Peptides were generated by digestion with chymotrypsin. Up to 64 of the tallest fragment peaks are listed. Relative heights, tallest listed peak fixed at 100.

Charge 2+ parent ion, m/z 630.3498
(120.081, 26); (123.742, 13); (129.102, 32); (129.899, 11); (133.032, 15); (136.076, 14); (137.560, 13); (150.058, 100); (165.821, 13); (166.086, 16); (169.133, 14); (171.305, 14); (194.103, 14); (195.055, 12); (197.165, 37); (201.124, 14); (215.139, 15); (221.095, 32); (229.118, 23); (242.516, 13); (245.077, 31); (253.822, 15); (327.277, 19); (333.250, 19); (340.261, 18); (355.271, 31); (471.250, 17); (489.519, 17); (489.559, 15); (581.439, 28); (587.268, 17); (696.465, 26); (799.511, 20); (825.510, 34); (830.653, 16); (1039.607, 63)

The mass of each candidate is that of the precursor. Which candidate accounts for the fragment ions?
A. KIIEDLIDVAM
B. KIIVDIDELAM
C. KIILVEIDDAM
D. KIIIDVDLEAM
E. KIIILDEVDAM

E fits best. Matched b and y ions: 5 for A, 4 for B, 5 for C, 4 for D and 7 for E.

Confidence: 99%
Ion assignments:
y1: 150.06
int LD-CO: 201.12
y2: 221.10
int LD: 229.12
int DE: 245.08
a3: 327.28
int III: 340.26
b3: 355.27
b5: 581.44
b6: 696.47
b7: 825.51
b9: 1039.61